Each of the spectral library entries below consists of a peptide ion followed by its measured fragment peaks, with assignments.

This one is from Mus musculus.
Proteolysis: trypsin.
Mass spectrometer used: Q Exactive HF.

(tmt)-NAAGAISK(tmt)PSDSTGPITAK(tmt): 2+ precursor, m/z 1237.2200
```
1) (100.097,2)
2) (155.081,1) = int GP
3) (155.126,2)
4) (156.123,2)
5) (157.133,2)
6) (159.133,2)
7) (173.150,4)
8) (175.157,4)
9) (176.160,4)
10) (183.150,2)
11) (186.153,5)
12) (188.160,6)
13) (229.167,4)
14) (230.170,100) = whole tag
15) (247.197,2)
16) (248.181,2)
17) (313.244,8)
18) (316.218,5) = a1
19) (330.271,1)
20) (344.213,22) = b1
21) (376.276,37) = y1
22) (386.261,2)
23) (387.256,12) = a2
24) (415.250,24) = b2
25) (445.297,5) = int SK(tmt)
26) (447.313,23) = y2
27) (458.293,5) = a3
28) (486.288,21) = b3
29) (504.336,1)
30) (530.351,1) = y3-H2O
31) (543.310,25) = b4
32) (548.361,34) = y3
33) (558.384,2) = int ISK(tmt)
34) (586.353,16) = a5
35) (586.867,2)
36) (597.321,1) = b5-NH3
37) (613.348,2)
38) (614.347,48) = b5
39) (657.378,2) = int K(tmt)PSD
40) (686.442,3)
41) (699.436,6) = a6
42) (727.365,1)
43) (727.431,24) = b6
44) (735.921,11) = b11 2+
45) (744.410,6)
46) (757.482,2)
47) (758.499,15) = y5
48) (779.437,2) = b12 2+
49) (786.472,2) = a7
50) (796.453,4) = b7-H2O
51) (813.480,2)
52) (814.462,14) = b7
53) (815.526,18) = y6
54) (815.963,2)
55) (828.518,2)
56) (829.958,2) = b13 2+
57) (830.485,3) = y12 2+
58) (831.492,7)
59) (849.474,2) = b14-H2O 2+
60) (857.491,2)
61) (858.472,6) = b14 2+
62) (874.005,5) = y13 2+
63) (880.506,3)
64) (906.999,2) = b15 2+
65) (916.567,7) = y7
66) (930.547,2) = y14 2+
67) (949.546,4)
68) (959.575,2)
69) (963.539,2) = b16 2+
70) (985.578,4)
71) (994.580,2) = y16 2+
72) (1003.600,26) = y8
73) (1014.065,2) = b17 2+
74) (1014.584,3)
75) (1017.605,2)
76) (1056.589,2)
77) (1087.631,1)
78) (1118.622,3) = y9
79) (1125.720,3)
80) (1127.632,1)
81) (1143.729,14) = a8
82) (1153.710,10) = b8-H2O
83) (1159.661,1)
84) (1171.724,19) = b8
85) (1199.656,2)
86) (1205.659,3) = y10
87) (1228.212,3) = precursor-H2O 2+
88) (1258.685,2)
89) (1284.703,4) = y11-H2O
90) (1301.705,2)
91) (1302.712,32) = y11
92) (1313.715,1)
93) (1315.717,2)
94) (1355.812,1) = b10
95) (1470.834,13) = b11
96) (1659.959,2) = y12
97) (1715.940,2) = b14
98) (1747.003,4) = y13
99) (2315.317,1)
100) (2316.309,2)
```
Reliability: firm